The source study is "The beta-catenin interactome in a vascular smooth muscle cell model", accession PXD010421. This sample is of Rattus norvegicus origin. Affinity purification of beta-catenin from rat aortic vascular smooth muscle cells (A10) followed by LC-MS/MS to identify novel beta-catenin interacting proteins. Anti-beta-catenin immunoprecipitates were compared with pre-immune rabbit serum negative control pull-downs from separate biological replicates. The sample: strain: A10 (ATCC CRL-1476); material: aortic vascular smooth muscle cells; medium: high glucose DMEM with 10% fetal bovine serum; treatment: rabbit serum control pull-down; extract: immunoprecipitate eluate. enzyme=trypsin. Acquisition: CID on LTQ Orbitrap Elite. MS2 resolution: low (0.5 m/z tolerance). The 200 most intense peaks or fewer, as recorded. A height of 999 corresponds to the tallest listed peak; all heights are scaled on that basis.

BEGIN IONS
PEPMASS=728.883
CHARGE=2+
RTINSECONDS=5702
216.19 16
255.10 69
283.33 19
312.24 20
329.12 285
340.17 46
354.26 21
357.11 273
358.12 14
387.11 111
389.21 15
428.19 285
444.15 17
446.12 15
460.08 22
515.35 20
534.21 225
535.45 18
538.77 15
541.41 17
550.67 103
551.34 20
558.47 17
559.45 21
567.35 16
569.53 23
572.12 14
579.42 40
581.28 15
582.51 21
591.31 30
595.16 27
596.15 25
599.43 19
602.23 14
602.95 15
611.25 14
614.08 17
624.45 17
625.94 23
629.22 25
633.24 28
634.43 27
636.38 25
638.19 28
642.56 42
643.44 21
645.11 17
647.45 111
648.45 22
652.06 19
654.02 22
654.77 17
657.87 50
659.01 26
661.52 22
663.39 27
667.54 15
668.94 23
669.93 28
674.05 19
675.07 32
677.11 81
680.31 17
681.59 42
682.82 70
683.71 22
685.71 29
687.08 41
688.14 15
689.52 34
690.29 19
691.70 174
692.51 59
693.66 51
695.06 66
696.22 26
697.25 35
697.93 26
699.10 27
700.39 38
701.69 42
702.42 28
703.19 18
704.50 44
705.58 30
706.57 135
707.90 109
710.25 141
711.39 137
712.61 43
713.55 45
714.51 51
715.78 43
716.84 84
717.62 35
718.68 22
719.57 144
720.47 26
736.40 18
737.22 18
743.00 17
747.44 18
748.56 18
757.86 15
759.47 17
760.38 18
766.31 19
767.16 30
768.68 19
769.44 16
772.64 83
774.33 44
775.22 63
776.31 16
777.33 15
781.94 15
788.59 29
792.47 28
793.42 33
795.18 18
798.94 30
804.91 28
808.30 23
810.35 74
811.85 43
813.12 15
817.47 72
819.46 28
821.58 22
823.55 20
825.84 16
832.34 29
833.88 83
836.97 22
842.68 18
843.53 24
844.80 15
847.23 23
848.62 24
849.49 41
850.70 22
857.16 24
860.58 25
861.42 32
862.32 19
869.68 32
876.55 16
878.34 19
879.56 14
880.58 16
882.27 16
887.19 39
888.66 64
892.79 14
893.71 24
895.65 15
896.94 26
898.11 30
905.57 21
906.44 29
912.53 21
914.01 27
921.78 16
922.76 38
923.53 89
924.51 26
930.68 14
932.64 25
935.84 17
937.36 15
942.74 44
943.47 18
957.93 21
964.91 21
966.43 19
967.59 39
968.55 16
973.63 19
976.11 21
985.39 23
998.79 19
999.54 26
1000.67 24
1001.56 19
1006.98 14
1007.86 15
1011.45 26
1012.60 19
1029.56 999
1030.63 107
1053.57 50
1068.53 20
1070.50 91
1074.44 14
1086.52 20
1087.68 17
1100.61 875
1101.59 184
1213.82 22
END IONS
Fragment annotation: 329.12: a2; 357.11: b2; 358.12: b2 13C; 387.11: y3; 428.19: b3; 534.21: y4; 550.67: y10^2+; 647.45: y5; 648.45: y5 13C; 697.25: b6; 792.47: b7-H2O; 810.35: b7; 817.47: y7; 923.53: b8; 924.51: b8 13C; 1011.45: y9-H2O; 1012.60: y9-H2O 13C; 1029.56: y9; 1030.63: y9 13C; 1070.50: b9; 1100.61: y10; 1101.59: y10 13C
Possible identities:
1. (cam)-WLAPDGLIFPDR (prob. 65%)
Observed mass: 1455.751 Da